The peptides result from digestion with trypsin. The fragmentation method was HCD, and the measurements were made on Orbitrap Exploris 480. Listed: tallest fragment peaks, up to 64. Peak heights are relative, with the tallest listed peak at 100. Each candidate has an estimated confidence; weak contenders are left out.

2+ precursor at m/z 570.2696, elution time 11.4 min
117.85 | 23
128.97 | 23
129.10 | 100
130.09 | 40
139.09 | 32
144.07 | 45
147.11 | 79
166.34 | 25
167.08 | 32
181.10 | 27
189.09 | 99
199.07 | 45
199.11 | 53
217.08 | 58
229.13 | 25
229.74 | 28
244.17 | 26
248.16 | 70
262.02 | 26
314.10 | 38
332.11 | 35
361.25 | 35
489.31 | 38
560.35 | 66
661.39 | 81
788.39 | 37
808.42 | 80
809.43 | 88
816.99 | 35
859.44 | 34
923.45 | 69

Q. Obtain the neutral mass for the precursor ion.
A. Computed: 1138.525 Da. Method: (m/z − 1.00728) × 2.

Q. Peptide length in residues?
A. 10 residues.

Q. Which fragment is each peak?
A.
  147.11 y1
  248.16 y2
  361.25 y3
  489.31 y4
  661.39 y6
  808.42 y7
  923.45 y8
  217.08 b2
  332.11 b3
  129.10 y1-H2O
  130.09 y1-NH3
  199.07 b2-H2O
  314.10 b3-H2O
  189.09 a2

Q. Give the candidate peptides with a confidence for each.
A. DTDM[Oxidation]TAQLTK
How sure: very high, 99%